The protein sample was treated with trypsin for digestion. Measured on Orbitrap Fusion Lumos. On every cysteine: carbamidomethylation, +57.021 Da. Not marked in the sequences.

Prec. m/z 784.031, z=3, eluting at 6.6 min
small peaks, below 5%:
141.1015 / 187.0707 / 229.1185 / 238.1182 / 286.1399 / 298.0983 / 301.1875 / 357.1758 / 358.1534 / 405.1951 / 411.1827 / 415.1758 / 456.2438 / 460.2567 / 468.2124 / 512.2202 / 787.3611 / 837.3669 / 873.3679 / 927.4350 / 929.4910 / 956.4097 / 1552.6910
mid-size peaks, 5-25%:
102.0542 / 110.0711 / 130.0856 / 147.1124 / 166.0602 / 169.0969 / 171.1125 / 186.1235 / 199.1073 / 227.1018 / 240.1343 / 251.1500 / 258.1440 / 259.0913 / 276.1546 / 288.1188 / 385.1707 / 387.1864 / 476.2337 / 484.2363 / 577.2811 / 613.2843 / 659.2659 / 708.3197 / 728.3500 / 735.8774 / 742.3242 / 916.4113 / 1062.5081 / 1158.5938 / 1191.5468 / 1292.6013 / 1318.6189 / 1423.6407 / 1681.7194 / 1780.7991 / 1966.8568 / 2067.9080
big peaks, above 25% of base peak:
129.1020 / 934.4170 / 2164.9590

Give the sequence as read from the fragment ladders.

The precursor ion (m/z 784.031, charge 3+) has a neutral mass of 2349.071 Da.

Stepping through the y ions from the C-terminus, beginning from water plus a proton (19.018):
y1 147.1124: +128.0946 = K
y2 276.1546: +129.0422 = E
y3 405.1951: +129.0405 = E
y4 476.2337: +71.0386 = A
y5 577.2811: +101.0474 = T
y6 708.3197: +131.0386 = M
y7 837.3669: +129.0472 = E
y8 934.4170: +97.0501 = P
y9 1062.5081: +128.0911 = K
y10 1191.5468: +129.0387 = E
y11 1292.6013: +101.0545 = T
y12 1423.6407: +131.0394 = M
y13 1552.6910: +129.0503 = E
y14 1681.7194: +129.0284 = E
y15 1780.7991: +99.0797 = V
y17 1966.8568: +186.0577 = a gap, perhaps A + D, or E + G
y18 2067.9080: +101.0512 = T
y19 2164.9590: +97.0510 = P
Last y -> MH+ (whole peptide): 185.12 = a gap, perhaps G + K

b ions in order from the N-terminus, measured from a proton (1.007):
b2 186.1235: +185.1162 = a gap, perhaps G + K
b ion 927.4350: +741.3115 = an unassigned stretch

Reading, N- to C-terminus: <gap 185.1162>PT<gap 186.0577>VEEMTEKPEMTAEEK (unresolved stretches are given as masses).

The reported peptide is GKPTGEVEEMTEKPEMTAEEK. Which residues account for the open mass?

185.1162 = GK (calculated 185.116)
186.0577 = GE (calculated 186.064)
Total: 2349.072 Da calculated, 2349.071 Da from the precursor.

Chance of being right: 0.99
Peak identities: 102.0542 = imm. E, 129.1020 = y1-H2O, 130.0856 = y1-NH3, 147.1124 = y1, 169.0969 = b2-NH3, 171.1125 = internal-PT-CO, 186.1235 = b2, 187.0707 = internal-GE, 199.1073 = internal-PT, 227.1018 = internal-PE, 229.1185 = internal-EV, 258.1440 = y2-H2O, 259.0913 = internal-EE, 276.1546 = y2, 286.1399 = internal-GEV, 288.1188 = internal-TGE, 385.1707 = internal-PTGE, 387.1864 = y3-H2O, 405.1951 = y3, 456.2438 = internal-TEKP, 476.2337 = y4, 484.2363 = internal-EKPE, 577.2811 = y5, 613.2843 = internal-PTGEVE, 659.2659 = internal-PEMTAE, 708.3197 = y6, 837.3669 = y7, 916.4113 = y8-H2O, 927.4350 = b9, 934.4170 = y8, 1062.5081 = y9, 1191.5468 = y10, 1292.6013 = y11, 1423.6407 = y12, 1552.6910 = y13, 1681.7194 = y14, 1780.7991 = y15, 1966.8568 = y17, 2067.9080 = y18, 2164.9590 = y19